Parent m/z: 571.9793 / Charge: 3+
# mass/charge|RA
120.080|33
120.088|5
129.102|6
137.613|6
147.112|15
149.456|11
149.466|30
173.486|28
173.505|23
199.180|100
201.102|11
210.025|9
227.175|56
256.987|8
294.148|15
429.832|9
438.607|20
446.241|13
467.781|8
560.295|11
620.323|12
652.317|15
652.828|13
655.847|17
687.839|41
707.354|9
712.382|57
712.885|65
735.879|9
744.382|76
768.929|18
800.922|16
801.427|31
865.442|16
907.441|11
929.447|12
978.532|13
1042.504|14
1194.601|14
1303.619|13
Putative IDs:
1) ILLANFLAQTEALM(+15.99)K with a sodium ion in place of a proton (+21.982 Da); the site is not settled - 90%
What each peak is: 120.080 F immonium, 129.102 y1-H2O, 147.112 y1, 199.180 a2, 227.175 b2, 294.148 y2, 446.241 internal LANF, 620.323 y11-CH4SO++, 652.317 y11++, 687.839 y12++, 712.382 y13-CH4SO++, 712.885 y13-CH4SO++ iso1, 735.879 y13-NH3++, 744.382 y13++, 800.922 y14++, 801.427 y14++ iso1, 865.442 y8-CH4SO, 929.447 y8, 1042.504 y9, 1303.619 y11

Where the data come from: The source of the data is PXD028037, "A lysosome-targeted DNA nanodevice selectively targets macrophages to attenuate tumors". The sample originates from Mus musculus. The peptides result from digestion with trypsin. Mass spectrometer Orbitrap Fusion Lumos, fragmentation HCD.